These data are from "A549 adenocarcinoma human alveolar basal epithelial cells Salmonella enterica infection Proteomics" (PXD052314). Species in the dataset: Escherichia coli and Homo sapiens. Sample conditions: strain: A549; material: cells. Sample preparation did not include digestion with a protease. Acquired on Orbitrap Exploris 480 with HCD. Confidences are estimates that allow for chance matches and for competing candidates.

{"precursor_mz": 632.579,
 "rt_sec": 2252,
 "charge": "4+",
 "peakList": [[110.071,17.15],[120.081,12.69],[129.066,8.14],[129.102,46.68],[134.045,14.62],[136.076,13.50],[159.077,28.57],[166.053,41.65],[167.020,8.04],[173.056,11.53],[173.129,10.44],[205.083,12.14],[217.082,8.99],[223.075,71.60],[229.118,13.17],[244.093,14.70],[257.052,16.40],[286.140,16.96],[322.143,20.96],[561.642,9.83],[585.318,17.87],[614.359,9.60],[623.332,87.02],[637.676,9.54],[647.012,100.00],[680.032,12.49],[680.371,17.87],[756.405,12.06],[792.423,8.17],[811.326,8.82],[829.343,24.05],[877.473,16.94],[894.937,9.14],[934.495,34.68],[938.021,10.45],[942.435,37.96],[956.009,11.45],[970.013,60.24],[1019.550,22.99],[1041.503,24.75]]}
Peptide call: M[Oxidation]IKKPRPTRAEGSDVANAVLDGAD
Estimated confidence: highly likely, 90%
Lower-ranked matches: none in contention
Mods: oxidation on M1
Elemental formula: C105H179N33O37S
Theoretical neutral mass: 2526.2860 Da
Matched intensity: 51%
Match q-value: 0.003
Order not shown by the fragments: M1-D14, L20-G22
Peak labels:
129.066 int. GA
134.045 y1
173.056 int. DG
205.083 y2
229.118 int. LD
244.093 y3-H2O
286.140 int. DVA
561.642 b15 3+
585.318 b16 3+
623.332 b17 3+
647.012 b18 3+
680.032 b19 3+
680.371 b19 3+ M+1
792.423 b14 2+
877.473 b16 2+
934.495 b17 2+
970.013 b18 2+
1019.550 b19 2+